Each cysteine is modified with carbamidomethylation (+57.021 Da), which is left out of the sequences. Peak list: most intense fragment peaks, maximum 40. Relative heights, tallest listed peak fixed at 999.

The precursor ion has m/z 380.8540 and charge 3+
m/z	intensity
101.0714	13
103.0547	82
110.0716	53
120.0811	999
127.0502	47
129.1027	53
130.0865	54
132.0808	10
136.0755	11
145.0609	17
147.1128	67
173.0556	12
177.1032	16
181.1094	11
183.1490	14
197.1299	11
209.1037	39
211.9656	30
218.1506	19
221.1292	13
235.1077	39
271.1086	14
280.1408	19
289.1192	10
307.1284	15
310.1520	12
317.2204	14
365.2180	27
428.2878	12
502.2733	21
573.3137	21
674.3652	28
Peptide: FGDFTAHAFK
Confidence: confident, 99%
Modifications: none
Molecular formula: C55H73N13O14
Explained intensity: 80%
Cleavages seen: 5 of 9
Protein: GTP cyclohydrolase-2 (ribA, Q0K0W1)
Residues: 18-27
Organism: Cupriavidus necator
Neutral mass: 1139.540 Da
Order taken from the database: F1-F4, A8-F9
Explained peaks: 110.0716 [Imm-H], 120.0811 [Imm-F], 129.1027 [y1-H2O], 130.0865 [y1-NH3], 145.0609 [internal GD-CO], 147.1128 [y1], 173.0556 [internal GD], 177.1032 [a2], 181.1094 [internal AH-CO], 209.1037 [internal AH], 280.1408 [internal AHA], 310.1520 [internal TAH], 365.2180 [y3], 502.2733 [y4], 573.3137 [y5], 674.3652 [y6]

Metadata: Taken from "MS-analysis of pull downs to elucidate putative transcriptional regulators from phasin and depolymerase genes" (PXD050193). The specimen is from Cupriavidus necator H16. The sample: strain: Re2058/pCB113 (derived from H16); material: promoter pull-down eluate from crude protein extract; medium: mineral salts medium with canola oil and urea; treatment: promoter DNA pull-down. Peptides were produced with trypsin as the protease. Source instrument: Q Exactive HF. These are deconvoluted peaks, so an ion of higher charge, the precursor included, can appear at its 1+ m/z.